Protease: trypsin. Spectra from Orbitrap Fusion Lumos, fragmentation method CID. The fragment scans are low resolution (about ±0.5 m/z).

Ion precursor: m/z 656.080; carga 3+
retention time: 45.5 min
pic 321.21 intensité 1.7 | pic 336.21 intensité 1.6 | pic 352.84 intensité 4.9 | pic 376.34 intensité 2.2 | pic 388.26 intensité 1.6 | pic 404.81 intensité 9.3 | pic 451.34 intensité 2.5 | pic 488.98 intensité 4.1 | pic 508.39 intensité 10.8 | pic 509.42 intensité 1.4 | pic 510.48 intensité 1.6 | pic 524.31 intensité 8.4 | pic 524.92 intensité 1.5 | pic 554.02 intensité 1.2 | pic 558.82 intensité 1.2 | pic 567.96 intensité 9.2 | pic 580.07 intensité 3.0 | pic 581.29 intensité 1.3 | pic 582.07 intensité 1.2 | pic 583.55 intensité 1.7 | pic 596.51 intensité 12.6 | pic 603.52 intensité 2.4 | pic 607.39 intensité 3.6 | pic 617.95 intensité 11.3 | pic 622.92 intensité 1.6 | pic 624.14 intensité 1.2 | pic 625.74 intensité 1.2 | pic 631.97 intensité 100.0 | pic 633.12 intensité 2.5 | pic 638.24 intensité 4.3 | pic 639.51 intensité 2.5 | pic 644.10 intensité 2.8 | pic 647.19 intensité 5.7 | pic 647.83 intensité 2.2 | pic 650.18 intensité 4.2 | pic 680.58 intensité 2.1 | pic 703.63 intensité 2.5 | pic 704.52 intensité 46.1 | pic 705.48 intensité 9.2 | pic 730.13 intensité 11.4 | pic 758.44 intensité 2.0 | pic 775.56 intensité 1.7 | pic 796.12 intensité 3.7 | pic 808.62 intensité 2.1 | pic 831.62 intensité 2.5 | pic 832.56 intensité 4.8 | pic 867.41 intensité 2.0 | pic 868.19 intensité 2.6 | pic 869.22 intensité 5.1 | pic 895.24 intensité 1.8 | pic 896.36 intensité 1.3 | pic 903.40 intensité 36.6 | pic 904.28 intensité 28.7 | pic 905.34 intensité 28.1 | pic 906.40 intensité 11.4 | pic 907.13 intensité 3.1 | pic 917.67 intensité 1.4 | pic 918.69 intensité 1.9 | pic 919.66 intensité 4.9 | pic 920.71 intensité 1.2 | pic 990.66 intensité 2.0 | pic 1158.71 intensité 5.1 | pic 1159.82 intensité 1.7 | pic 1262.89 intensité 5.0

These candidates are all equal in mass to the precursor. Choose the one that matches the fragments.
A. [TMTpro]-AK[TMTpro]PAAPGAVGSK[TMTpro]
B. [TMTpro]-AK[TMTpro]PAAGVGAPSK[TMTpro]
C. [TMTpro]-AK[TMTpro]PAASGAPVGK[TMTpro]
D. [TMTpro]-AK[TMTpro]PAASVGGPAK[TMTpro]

Candidate C. Count the b and y ions that match: 13 for A, 13 for B, 26 for C and 15 for D.

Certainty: confident
Identified fragments:
m/z 352.84: y4++
m/z 376.34: b1
m/z 404.81: b2++
m/z 451.34: y1
m/z 488.98: b4++
m/z 508.39: y2
m/z 509.42: y2 isotope
m/z 524.31: b5++
m/z 567.96: b6++
m/z 580.07: y10++
m/z 596.51: b7++
m/z 607.39: y3
m/z 631.97: b8++
m/z 650.18: parent-H2O+++
m/z 680.58: b9++
m/z 704.52: y4
m/z 705.48: y4 isotope
m/z 730.13: b10++
m/z 796.12: y11++
m/z 808.62: b2
m/z 832.56: y6
m/z 919.66: y7
m/z 920.71: y7 isotope
m/z 990.66: y8
m/z 1158.71: y10
m/z 1159.82: y10 isotope
m/z 1262.89: b8